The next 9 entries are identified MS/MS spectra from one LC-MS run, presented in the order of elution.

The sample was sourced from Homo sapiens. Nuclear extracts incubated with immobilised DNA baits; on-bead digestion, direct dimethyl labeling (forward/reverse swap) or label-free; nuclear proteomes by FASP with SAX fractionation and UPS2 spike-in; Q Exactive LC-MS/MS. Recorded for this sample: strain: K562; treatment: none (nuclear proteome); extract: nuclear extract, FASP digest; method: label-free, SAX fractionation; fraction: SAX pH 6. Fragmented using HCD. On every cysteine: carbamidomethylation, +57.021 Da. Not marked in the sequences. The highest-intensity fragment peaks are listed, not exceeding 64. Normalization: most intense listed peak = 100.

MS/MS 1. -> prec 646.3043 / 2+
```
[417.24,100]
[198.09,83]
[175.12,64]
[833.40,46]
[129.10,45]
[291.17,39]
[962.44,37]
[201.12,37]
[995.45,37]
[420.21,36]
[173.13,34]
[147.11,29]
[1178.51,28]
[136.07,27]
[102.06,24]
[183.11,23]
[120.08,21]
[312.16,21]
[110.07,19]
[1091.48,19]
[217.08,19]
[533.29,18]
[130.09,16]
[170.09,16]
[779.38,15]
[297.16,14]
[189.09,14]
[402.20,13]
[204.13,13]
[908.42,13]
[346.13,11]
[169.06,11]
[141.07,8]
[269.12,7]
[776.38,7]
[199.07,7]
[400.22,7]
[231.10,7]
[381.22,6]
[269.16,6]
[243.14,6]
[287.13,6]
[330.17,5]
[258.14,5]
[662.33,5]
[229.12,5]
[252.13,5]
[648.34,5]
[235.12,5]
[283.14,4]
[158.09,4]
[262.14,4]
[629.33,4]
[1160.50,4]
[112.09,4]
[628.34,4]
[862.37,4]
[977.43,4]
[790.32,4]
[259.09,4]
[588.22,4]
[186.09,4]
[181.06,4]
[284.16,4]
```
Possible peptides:
- LSEEGNEIESGK (confidence 99%)
Calculated monoisotopic mass: 1290.5939 Da | Bonds covered: 11 of 11 | Species: Homo sapiens
Identified fragments: 102.06 is immonium E, 129.10 is y1-H2O, 130.09 is y1-NH3, 147.11 is y1, 173.13 is a2, 183.11 is b2-H2O, 201.12 is b2, 204.13 is y2, 291.17 is y3, 312.16 is b3-H2O, 330.17 is b3, 402.20 is y4-H2O, 420.21 is y4, 533.29 is y5, 662.33 is y6, 776.38 is y7, 833.40 is y8, 962.44 is y9, 1091.48 is y10, 1160.50 is y11-H2O, 1178.51 is y11

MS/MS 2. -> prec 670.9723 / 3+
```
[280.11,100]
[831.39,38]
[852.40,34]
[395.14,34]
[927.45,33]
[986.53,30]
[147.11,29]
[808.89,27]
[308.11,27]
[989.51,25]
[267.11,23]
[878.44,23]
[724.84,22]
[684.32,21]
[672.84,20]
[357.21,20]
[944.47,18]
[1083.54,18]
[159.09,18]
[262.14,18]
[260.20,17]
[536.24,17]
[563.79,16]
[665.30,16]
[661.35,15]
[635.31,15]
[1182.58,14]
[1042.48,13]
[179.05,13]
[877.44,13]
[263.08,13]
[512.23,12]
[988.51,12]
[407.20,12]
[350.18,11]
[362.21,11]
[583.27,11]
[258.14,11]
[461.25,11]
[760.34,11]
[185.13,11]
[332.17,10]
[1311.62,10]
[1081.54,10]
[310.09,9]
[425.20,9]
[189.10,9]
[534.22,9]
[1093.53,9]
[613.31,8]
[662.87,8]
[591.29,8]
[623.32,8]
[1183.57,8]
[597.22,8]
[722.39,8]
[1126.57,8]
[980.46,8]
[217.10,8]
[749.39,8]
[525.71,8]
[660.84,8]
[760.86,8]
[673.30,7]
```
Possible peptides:
- CFSPAHETHLFTASYDK (confidence 99%)
Calculated monoisotopic mass: 2009.8942 Da | Bonds covered: 14 of 16 | Species: Homo sapiens
Identified fragments: 147.11 is y1, 262.14 is y2, 280.11 is a2, 308.11 is b2, 362.21 is internal LFT, 395.14 is b3, 425.20 is y3, 512.23 is y4, 534.22 is b9²⁺, 536.24 is internal PAHET, 583.27 is y5, 665.30 is prec-NH3³⁺, 673.30 is internal PAHETH, 684.32 is y6, 724.84 is y12²⁺, 808.89 is y14²⁺, 831.39 is y7, 852.40 is y15²⁺, 927.45 is y8-NH3, 944.47 is y8, 1081.54 is y9, 1182.58 is y10, 1311.62 is y11

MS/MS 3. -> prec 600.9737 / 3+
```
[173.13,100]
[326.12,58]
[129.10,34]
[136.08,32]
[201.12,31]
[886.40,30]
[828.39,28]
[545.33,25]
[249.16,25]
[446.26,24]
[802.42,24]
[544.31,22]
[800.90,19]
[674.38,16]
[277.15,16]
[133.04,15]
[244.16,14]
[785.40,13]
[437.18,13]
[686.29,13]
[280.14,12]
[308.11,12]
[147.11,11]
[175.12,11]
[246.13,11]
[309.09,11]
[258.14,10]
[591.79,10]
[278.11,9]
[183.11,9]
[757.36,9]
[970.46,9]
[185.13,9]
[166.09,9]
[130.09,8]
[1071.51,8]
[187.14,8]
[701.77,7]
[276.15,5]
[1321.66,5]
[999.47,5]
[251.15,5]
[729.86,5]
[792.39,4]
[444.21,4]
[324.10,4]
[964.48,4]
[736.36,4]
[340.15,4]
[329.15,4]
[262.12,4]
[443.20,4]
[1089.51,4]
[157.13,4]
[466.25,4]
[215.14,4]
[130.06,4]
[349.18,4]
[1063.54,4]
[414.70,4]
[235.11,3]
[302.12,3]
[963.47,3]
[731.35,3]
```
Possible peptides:
- TVAAHYNELQEVGLEK (confidence 99%)
Calculated monoisotopic mass: 1799.9054 Da | Bonds covered: 10 of 15 | Species: Homo sapiens
Identified fragments: 129.10 is y1-H2O, 130.09 is y1-NH3, 136.08 is immonium Y, 147.11 is y1, 173.13 is a2, 183.11 is b2-H2O, 201.12 is b2, 244.16 is a3, 258.14 is y2-H2O, 276.15 is y2, 278.11 is internal YN, 280.14 is internal AAH, 443.20 is internal AAHY, 446.26 is y4, 545.33 is y5, 674.38 is y6, 729.86 is y12²⁺, 757.36 is b7, 785.40 is y7-NH3, 792.39 is y14-NH3²⁺, 800.90 is y14²⁺, 886.40 is b8, 1321.66 is y11

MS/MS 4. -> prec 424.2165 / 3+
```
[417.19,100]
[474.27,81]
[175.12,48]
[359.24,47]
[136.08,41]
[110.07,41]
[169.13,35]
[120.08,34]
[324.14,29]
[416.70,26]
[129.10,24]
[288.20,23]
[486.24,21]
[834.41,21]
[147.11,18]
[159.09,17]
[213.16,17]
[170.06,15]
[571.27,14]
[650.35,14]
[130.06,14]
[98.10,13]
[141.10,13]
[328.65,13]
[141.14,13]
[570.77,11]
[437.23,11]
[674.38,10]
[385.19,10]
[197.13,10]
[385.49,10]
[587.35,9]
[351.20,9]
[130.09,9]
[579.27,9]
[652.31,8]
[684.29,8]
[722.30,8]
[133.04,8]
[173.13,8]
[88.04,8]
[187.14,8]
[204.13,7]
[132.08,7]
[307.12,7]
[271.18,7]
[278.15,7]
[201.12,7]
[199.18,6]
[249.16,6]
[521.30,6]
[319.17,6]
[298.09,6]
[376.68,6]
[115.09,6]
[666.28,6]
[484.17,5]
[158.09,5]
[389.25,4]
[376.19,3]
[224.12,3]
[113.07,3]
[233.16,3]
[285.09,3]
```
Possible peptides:
- LWHCSLDALR (confidence 99%)
Calculated monoisotopic mass: 1269.6288 Da | Bonds covered: 9 of 9 | Species: Homo sapiens
Identified fragments: 88.04 is immonium D, 110.07 is immonium H, 133.04 is immonium C(cam), 158.09 is y1-NH3, 159.09 is immonium W, 175.12 is y1, 271.18 is y2-NH3, 288.20 is y2, 359.24 is y3, 437.23 is b3, 474.27 is y4, 484.17 is internal WHC, 486.24 is y8²⁺, 570.77 is y9-NH3²⁺, 571.27 is y9-NH3²⁺ isotope, 579.27 is y9²⁺, 587.35 is y5, 666.28 is b5-H2O, 674.38 is y6, 684.29 is b5, 834.41 is y7

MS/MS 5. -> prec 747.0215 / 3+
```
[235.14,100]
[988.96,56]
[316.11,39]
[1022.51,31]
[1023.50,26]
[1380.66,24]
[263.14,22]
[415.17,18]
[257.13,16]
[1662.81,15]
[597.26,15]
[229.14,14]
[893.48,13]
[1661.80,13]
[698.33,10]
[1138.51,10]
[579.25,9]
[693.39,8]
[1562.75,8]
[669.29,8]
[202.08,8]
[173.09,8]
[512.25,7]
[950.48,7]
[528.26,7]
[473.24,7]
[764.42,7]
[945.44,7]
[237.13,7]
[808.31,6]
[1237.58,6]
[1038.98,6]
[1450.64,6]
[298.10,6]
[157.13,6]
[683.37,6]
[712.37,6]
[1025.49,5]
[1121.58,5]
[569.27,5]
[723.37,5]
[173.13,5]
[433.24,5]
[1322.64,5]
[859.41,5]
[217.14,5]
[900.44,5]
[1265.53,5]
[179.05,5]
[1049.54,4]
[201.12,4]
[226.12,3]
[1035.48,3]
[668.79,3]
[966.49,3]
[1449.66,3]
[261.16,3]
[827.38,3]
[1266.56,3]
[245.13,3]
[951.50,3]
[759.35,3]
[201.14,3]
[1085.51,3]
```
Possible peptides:
- YVSGDVTHPQAGAEDALIVHC (confidence 90%)
Calculated monoisotopic mass: 2238.0375 Da | Bonds covered: 9 of 20 | Species: Homo sapiens
Identified fragments: 173.13 is internal VT-CO, 179.05 is y1, 201.12 is internal VT, 226.12 is internal PQ, 235.14 is a2, 237.13 is internal VH, 245.13 is b2-H2O, 263.14 is b2, 298.10 is y2-H2O, 316.11 is y2, 415.17 is y3, 528.26 is y4, 569.27 is b11-H2O²⁺, 712.37 is y6, 759.35 is y14²⁺, 945.44 is y18²⁺, 988.96 is y19²⁺, 1138.51 is b11-NH3, 1380.66 is y13

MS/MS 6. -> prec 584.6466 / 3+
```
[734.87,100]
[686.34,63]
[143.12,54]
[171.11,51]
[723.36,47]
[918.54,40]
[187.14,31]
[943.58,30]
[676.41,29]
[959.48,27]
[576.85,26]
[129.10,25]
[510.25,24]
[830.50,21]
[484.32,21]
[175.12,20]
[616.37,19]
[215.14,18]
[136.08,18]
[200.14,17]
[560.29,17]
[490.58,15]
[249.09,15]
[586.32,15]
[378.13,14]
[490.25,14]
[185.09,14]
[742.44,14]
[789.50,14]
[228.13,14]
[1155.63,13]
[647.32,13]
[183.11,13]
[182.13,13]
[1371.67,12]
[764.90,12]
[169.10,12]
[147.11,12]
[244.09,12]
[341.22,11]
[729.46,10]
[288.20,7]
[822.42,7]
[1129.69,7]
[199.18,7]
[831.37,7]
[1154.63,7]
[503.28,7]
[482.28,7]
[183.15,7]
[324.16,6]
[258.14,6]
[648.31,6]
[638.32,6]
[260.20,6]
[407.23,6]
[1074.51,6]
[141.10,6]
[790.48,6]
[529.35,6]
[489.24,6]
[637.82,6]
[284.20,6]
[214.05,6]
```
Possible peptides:
- AVLPPSLDHVYAQWR (confidence 99%)
Calculated monoisotopic mass: 1750.9155 Da | Bonds covered: 10 of 14 | Species: Homo sapiens
Identified fragments: 136.08 is immonium Y, 143.12 is a2, 171.11 is b2, 175.12 is y1, 284.20 is b3, 490.25 is y12³⁺, 490.58 is y12³⁺ isotope, 510.25 is internal PPSLD, 560.29 is y4, 637.82 is y10²⁺, 638.32 is y10²⁺ isotope, 647.32 is internal PPSLDH, 686.34 is y11²⁺, 723.36 is y5, 734.87 is y12²⁺, 822.42 is y6, 959.48 is y7, 1074.51 is y8, 1371.67 is y11

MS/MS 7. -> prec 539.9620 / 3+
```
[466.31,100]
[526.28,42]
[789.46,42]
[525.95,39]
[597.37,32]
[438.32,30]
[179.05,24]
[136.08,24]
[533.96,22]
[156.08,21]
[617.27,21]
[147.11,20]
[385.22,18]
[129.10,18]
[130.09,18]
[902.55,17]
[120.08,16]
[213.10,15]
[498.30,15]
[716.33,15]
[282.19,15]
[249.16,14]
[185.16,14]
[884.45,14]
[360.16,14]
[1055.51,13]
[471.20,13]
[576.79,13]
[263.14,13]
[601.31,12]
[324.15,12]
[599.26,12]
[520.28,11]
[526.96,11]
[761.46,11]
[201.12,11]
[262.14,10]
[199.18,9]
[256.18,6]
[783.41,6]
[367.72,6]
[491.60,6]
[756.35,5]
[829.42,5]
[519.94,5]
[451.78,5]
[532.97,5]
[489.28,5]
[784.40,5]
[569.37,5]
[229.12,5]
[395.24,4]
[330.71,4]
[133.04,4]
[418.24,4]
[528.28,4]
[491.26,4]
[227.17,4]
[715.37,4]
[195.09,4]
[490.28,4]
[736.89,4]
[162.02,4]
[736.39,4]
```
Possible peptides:
- RVPLPPELVEQFGH (confidence 99%)
Calculated monoisotopic mass: 1616.8675 Da | Bonds covered: 10 of 13 | Species: Homo sapiens
Identified fragments: 156.08 is y1, 195.09 is y2-H2O, 201.12 is internal VE-CO, 213.10 is y2, 229.12 is internal VE, 256.18 is b2, 282.19 is b5²⁺, 324.15 is internal PPE, 330.71 is b6²⁺, 360.16 is y3, 395.24 is b7²⁺, 438.32 is a4, 451.78 is b8²⁺, 466.31 is b4, 471.20 is y4-NH3, 533.96 is prec-H2O³⁺, 576.79 is y10²⁺, 599.26 is y5-H2O, 617.27 is y5, 716.33 is y6, 761.46 is a7, 789.46 is b7, 829.42 is y7, 902.55 is b8, 1055.51 is y9

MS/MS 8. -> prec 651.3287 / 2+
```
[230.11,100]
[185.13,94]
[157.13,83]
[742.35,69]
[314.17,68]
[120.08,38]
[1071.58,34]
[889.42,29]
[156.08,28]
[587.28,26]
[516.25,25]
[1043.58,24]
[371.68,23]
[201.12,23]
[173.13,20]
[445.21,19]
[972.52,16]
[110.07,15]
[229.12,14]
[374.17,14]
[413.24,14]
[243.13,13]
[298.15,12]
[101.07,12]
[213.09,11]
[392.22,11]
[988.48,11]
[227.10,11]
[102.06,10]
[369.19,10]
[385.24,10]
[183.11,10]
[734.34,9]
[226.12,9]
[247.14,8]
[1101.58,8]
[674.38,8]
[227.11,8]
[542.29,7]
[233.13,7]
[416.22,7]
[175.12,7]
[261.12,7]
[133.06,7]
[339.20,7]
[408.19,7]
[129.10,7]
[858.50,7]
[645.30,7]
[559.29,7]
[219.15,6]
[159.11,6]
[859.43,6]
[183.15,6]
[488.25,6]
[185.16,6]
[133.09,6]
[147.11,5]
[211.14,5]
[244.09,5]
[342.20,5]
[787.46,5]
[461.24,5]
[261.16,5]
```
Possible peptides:
- ALEVFPEFAAAH (confidence 99%)
Calculated monoisotopic mass: 1300.6452 Da | Bonds covered: 10 of 11 | Species: Homo sapiens
Identified fragments: 102.06 is immonium E, 110.07 is immonium H, 120.08 is immonium F, 156.08 is y1, 157.13 is a2, 185.13 is b2, 201.12 is internal EV-CO, 219.15 is internal VF-CO, 227.10 is internal PE, 227.11 is y2, 229.12 is internal EV, 243.13 is internal LE, 247.14 is internal VF, 298.15 is y3, 314.17 is b3, 342.20 is internal LEV, 369.19 is y4, 371.68 is y7²⁺, 374.17 is internal FPE, 385.24 is a4, 413.24 is b4, 445.21 is y8²⁺, 516.25 is y5, 587.28 is internal PEFAAA, 645.30 is y6, 742.35 is y7, 889.42 is y8, 988.48 is y9

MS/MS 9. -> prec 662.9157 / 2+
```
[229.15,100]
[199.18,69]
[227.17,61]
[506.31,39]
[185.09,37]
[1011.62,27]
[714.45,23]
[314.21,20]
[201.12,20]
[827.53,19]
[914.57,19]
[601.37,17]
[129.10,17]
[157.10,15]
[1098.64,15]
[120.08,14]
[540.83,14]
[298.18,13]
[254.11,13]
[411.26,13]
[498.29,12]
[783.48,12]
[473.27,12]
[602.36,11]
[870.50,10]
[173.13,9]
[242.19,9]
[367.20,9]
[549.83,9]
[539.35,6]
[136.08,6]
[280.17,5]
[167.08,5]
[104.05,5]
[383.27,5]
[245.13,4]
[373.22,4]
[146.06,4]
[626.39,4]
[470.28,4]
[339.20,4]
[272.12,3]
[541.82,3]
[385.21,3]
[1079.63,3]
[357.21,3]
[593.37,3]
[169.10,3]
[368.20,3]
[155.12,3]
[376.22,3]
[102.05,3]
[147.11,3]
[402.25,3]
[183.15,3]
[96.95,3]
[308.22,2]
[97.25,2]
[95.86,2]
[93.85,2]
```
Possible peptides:
- LLSPSILKPFPL (confidence 99%)
Calculated monoisotopic mass: 1323.8166 Da | Bonds covered: 9 of 11 | Species: Homo sapiens
Identified fragments: 120.08 is immonium F, 157.10 is internal SP-CO, 167.08 is internal SP-H2O, 173.13 is internal LS-CO, 185.09 is internal SP, 199.18 is a2, 201.12 is internal LS, 227.17 is b2, 229.15 is y2, 242.19 is internal LK, 245.13 is internal PF, 254.11 is internal SPS-H2O, 272.12 is internal SPS, 280.17 is internal LSP-H2O, 298.18 is internal LSP, 314.21 is b3, 373.22 is internal KPF, 376.22 is y3, 383.27 is a4, 385.21 is internal LSPS, 411.26 is b4, 470.28 is internal KPFP, 473.27 is y4, 498.29 is b5, 506.31 is y9²⁺, 539.35 is internal PSILK, 540.83 is y10-H2O²⁺, 549.83 is y10²⁺, 593.37 is b6-H2O, 601.37 is y5, 714.45 is y6, 827.53 is y7, 914.57 is y8, 1011.62 is y9, 1079.63 is b10-NH3, 1098.64 is y10